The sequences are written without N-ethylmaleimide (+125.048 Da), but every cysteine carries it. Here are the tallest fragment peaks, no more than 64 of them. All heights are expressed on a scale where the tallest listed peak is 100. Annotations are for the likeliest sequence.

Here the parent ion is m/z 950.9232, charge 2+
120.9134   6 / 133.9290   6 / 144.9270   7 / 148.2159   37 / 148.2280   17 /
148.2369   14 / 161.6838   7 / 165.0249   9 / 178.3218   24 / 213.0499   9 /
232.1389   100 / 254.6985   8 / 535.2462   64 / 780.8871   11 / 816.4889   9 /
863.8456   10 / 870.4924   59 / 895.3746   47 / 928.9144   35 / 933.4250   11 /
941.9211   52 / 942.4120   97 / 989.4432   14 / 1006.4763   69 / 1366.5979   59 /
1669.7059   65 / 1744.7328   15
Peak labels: y2 = 232.1389, prec-NH3++ = 942.4120, b9 = 1006.4763, b16 = 1669.7059, y5 = 535.2462, b13 = 1366.5979, prec-H2O++ = 941.9211, y9 = 895.3746, y17 = 1744.7328, b9-NH3 = 989.4432
What it could be: {"RLAGTNMFDTSGDTSDGR": "tentative, 60%", "another sequence or form": "tentative, 40%"}

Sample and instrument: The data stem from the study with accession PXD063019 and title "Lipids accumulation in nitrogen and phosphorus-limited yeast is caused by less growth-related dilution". Organisms in this study: Yarrowia lipolytica and Rhodotorula toruloides. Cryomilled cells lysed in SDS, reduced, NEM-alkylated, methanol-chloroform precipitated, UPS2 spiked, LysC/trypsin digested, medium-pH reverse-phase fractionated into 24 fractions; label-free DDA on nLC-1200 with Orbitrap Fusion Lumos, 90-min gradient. Sample conditions: strain: IFO0880; material: cells; method: label-free data-dependent acquisition, Orbitrap Fusion Lumos. Digestion enzyme: trypsin. Spectra were acquired by HCD fragmentation.